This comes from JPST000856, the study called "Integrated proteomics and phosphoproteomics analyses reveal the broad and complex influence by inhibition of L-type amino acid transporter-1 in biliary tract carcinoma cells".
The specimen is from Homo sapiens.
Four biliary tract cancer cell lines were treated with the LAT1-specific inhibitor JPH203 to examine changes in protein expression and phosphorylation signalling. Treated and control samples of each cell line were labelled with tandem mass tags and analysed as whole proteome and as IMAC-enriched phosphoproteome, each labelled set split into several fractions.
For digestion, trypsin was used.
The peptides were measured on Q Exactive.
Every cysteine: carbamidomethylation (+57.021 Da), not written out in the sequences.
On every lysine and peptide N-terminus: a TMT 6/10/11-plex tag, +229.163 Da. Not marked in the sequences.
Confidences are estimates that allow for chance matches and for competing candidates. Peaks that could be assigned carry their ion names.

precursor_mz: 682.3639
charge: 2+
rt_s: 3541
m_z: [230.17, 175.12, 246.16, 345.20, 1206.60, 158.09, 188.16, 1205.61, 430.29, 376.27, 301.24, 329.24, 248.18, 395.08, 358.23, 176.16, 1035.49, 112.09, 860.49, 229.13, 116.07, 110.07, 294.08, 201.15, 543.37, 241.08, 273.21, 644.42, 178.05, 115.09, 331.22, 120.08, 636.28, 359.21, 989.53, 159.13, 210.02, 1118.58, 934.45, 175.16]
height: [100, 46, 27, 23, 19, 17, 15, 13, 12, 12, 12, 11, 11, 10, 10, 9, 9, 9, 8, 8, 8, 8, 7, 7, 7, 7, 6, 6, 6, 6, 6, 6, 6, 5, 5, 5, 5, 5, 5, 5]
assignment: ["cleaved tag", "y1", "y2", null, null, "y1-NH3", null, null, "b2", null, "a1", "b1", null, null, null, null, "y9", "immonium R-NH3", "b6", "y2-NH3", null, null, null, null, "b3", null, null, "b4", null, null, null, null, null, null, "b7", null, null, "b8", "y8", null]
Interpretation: VTLTSEEEAR (confidence 0.99)
PTMs: only the fixed ones; Matched intensity: 57%; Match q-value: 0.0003; Taxon: Homo sapiens; Observed mass: 1362.713 Da